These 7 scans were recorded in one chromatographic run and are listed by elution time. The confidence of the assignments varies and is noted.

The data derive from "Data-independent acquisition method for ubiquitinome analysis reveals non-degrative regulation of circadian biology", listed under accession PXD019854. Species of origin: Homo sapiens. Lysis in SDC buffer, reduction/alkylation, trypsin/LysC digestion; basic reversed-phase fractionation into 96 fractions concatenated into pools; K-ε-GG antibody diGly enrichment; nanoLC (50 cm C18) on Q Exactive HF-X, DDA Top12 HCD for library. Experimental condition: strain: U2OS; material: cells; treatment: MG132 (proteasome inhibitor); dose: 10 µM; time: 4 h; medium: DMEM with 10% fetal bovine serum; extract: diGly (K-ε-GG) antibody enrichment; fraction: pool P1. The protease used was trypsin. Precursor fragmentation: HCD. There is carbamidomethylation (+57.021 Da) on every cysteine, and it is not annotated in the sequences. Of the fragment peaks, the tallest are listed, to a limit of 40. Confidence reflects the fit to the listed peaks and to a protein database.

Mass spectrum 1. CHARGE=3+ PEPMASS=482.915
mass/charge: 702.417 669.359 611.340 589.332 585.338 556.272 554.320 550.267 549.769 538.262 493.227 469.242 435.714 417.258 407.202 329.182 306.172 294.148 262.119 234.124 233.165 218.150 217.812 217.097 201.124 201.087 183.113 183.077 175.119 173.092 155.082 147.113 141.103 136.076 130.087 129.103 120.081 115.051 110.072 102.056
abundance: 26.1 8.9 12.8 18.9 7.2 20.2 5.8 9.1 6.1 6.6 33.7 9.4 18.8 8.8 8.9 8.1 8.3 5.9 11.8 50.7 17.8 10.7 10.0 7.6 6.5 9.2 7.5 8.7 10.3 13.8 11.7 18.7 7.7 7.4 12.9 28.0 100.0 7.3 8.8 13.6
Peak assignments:
y1	147.113
y2	294.148
y4	550.267
b4	556.272
b5	669.359
y1-H2O	129.103
y1-NH3	130.087
y5-CH4SO	585.338
b4-H2O	538.262
Imm-E	102.056
Putative peptide: K(+114.04)PDTIEVQQM(+15.99)K
Confidence in the match: fairly high, 90%
Molecular formula: C60H103N17O22S; Theoretical neutral mass: 1445.7184 Da

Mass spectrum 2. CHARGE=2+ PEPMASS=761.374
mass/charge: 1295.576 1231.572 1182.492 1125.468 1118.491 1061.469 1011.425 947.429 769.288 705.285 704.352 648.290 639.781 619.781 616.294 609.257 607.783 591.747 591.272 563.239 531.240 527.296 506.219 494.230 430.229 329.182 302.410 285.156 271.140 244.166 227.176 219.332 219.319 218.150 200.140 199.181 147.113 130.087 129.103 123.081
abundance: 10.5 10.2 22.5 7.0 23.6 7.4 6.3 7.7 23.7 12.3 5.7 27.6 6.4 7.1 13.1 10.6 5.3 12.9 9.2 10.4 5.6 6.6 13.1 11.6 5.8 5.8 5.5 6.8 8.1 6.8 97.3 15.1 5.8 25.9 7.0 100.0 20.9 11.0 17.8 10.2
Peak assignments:
y1	147.113
y2	218.150
y4	494.230
y5	609.257
y6	769.288
y7	1011.425
y7^2	506.219
y8	1125.468
y8^2	563.239
y9	1182.492
y9^2	591.747
y10	1295.576
y10^2	648.290
b2	227.176
y1-H2O	129.103
y1-NH3	130.087
y2-H2O	200.140
y3-H2O	329.182
y4-CH4SO	430.229
y6-CH4SO	705.285
y7-CH4SO	947.429
y8-CH4SO	1061.469
y8-CH4SO^2	531.240
y9-CH4SO	1118.491
y10-CH4SO	1231.572
y10-CH4SO^2	616.294
y10-NH3^2	639.781
a2	199.181
int. LGN	285.156
int. LGNK(+114.04)	527.296
Putative peptide: LLLGNK(+114.04)CDM(+15.99)EAK
Confidence in the match: high, 99%
Molecular formula: C62H108N18O22S2; Theoretical neutral mass: 1520.7327 Da

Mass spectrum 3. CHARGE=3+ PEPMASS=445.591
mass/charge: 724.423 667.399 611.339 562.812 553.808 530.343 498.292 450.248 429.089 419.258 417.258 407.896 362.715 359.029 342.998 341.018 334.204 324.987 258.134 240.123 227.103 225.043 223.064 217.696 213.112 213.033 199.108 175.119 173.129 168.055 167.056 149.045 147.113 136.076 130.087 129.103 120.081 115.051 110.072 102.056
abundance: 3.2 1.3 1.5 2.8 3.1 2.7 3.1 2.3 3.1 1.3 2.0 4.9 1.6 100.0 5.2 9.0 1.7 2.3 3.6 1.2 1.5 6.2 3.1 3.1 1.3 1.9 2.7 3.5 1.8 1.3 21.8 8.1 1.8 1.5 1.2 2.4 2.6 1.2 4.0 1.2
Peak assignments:
y1	175.119
y2	417.258
y3	530.343
y4	667.399
y4^2	334.204
y5	724.423
y5^2	362.715
y6^2	419.258
y8^2	498.292
y9^2	562.812
y10^3	407.896
b6	611.339
y9-H2O^2	553.808
Imm-E	102.056
Imm-H	110.072
Putative peptide: LPEGTLGHIK(+114.04)R
Confidence in the match: fairly high, 90%
Molecular formula: C58H99N19O17; Theoretical neutral mass: 1333.7466 Da

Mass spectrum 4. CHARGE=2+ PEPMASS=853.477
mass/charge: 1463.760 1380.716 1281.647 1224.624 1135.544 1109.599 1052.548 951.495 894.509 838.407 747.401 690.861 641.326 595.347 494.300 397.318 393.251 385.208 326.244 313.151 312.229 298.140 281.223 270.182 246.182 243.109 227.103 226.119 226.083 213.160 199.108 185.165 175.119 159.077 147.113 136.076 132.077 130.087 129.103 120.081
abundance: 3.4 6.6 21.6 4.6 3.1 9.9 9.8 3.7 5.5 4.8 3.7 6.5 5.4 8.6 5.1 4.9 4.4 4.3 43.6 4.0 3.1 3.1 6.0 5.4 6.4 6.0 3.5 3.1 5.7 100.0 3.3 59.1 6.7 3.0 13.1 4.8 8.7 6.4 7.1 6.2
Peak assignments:
y1	147.113
y2	246.182
y3	393.251
y4	494.300
y5	595.347
y7	894.509
y10	1109.599
y11	1224.624
y12	1281.647
y12^2	641.326
y13	1380.716
y13^2	690.861
y14^2	747.401
b2	213.160
b3	326.244
y1-H2O	129.103
y1-NH3	130.087
a2	185.165
int. GT	159.077
int. LVG	270.182
int. VLV	312.229
int. LVGD	385.208
Imm-F	120.081
Putative peptide: LVLVGDGGTGK(+114.04)TTFVK
Confidence in the match: high, 99%
Molecular formula: C76H128N20O24; Theoretical neutral mass: 1704.9410 Da

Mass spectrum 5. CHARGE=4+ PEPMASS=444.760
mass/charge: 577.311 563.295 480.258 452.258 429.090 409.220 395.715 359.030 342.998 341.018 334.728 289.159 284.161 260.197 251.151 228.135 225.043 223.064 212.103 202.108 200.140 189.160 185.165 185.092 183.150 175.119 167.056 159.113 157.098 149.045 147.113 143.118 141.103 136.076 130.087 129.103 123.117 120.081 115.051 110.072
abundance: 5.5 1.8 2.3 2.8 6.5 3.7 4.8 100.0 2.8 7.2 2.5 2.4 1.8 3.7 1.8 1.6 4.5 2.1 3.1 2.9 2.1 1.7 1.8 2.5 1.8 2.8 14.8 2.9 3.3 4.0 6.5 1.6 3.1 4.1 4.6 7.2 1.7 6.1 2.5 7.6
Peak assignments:
y1	147.113
y2	260.197
b8^2	452.258
y1-H2O	129.103
y1-NH3	130.087
a2	183.150
Imm-H	110.072
Putative peptide: LPNLTHLNLSGNK(+114.04)LK
Confidence in the match: low, 60%

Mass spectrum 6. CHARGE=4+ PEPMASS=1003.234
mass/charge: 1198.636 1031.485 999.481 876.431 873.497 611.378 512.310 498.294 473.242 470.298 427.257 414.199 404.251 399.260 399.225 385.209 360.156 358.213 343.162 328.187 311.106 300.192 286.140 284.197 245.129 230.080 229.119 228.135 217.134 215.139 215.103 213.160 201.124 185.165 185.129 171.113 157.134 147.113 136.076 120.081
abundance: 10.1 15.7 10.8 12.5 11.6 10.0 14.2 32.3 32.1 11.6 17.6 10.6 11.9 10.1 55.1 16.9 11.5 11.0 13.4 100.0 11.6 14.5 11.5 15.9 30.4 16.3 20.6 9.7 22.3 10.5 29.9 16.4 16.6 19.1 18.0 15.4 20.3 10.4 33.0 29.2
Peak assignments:
y1	147.113
y4	404.251
y8	873.497
y11	1198.636
y15^2	876.431
y17^2	1031.485
b2	215.103
b3	328.187
b4	427.257
b5	498.294
b6	611.378
y17-CH4SO^2	999.481
a3	300.192
a4	399.260
a5	470.298
int. AI-CO	157.134
int. VA	171.113
int. AI	185.129
int. IV-CO	185.165
int. TV	201.124
int. IV	213.160
int. PF-CO	217.134
int. IN	228.135
int. DI	229.119
int. ND	230.080
int. PF	245.129
int. IVA	284.197
int. YM(+15.99)	311.106
int. IND	343.162
int. PFI	358.213
int. DPF	360.156
int. DIVA	399.225
int. AIND	414.199
int. DPFI	473.242
Imm-F	120.081
Imm-Y	136.076
Putative peptide: VDIVAINDPFIDLNYM(+15.99)VYM(+15.99)FQYDSTHGKFHGTVK
Confidence in the match: fairly high, 90%
Molecular formula: C184H269N43O54S2; Theoretical neutral mass: 4008.9066 Da

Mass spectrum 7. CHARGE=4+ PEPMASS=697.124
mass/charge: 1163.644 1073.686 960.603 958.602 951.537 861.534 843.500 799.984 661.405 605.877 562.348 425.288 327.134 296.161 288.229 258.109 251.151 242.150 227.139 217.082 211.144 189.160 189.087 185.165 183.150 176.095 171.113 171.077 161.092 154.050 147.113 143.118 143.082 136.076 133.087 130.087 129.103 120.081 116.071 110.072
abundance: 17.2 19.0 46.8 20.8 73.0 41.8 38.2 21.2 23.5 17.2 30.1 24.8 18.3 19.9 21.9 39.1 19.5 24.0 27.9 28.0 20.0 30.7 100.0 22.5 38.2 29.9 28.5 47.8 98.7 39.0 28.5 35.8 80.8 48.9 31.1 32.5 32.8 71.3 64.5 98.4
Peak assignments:
y1	147.113
y7	861.534
y8	958.602
b2	227.139
y1-H2O	129.103
y1-NH3	130.087
b3-H2O	296.161
Imm-F	120.081
Putative peptide: (+42.01)-ALSM(+15.99)PLNGLKEEDK(+114.04)EPLIELFVK
Confidence in the match: low, 40%
Other candidates: (+42.01)-ALSM(+15.99)PLNGLK(+114.04)EEDKEPLIELFVK, very low, 20%
The fragments leave the site open.